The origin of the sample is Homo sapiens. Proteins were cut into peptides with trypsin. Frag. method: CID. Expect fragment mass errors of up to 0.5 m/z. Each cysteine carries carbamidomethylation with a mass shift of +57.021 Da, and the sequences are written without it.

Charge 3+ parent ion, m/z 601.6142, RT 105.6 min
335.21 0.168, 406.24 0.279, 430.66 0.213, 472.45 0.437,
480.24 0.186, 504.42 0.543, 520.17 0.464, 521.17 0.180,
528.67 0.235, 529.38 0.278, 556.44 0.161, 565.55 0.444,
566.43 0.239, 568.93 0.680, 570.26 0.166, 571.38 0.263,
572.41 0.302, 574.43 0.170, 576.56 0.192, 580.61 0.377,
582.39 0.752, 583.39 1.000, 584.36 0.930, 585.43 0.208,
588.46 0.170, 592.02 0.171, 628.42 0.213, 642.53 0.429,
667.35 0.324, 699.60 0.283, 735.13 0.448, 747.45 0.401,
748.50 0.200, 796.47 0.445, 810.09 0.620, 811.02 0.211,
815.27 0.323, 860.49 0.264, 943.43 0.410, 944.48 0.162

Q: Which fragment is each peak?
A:
- 335.21: y2+
- 406.24: y3+
- 520.17: y4+
- 667.35: y5+
- 796.47: y6+
- 943.43: y7+
- 472.45: y7++
- 528.67: y8++
- 747.45: b6+
- 860.49: b7+
- 430.66: b7++
- 504.42: b8++
- 568.93: b9++
- 642.53: b10++
- 699.60: b11++
- 735.13: b12++
- 521.17: y4+ 13C
- 748.50: b6+ 13C
- 944.48: y7+ 13C

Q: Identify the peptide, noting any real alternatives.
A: {"RALDQYLM(ox)EFNACR": 0.99}